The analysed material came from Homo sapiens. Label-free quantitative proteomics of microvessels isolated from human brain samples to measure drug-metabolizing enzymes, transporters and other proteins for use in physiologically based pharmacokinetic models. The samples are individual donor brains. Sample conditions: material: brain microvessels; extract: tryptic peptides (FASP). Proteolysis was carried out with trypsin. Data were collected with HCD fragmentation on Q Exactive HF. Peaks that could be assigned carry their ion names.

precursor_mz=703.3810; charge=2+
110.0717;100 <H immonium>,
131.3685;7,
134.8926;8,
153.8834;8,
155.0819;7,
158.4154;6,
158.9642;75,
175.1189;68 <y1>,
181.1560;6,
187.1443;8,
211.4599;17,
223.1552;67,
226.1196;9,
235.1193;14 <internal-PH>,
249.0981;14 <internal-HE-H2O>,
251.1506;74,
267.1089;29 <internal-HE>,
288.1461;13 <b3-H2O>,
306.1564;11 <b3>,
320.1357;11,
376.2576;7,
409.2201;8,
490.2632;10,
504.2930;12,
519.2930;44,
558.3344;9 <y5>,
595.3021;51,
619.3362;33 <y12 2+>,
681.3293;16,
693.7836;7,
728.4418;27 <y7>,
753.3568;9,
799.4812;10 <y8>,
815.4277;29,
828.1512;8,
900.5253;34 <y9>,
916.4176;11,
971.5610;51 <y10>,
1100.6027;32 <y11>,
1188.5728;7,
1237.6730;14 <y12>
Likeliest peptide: APHEATAGIIGVNR - near certain, 99%
Mods: none
Formula: C60H100N20O19
Calculated mass: 1404.7474 Da
Mass error: +0.1 ppm
Intensity explained: 47%
Bonds covered: 8 of 13
Protein match: Clathrin heavy chain 1 (CLTC, Q00610)
Position in protein: 307-320
Precursor neutral mass: 1404.747 Da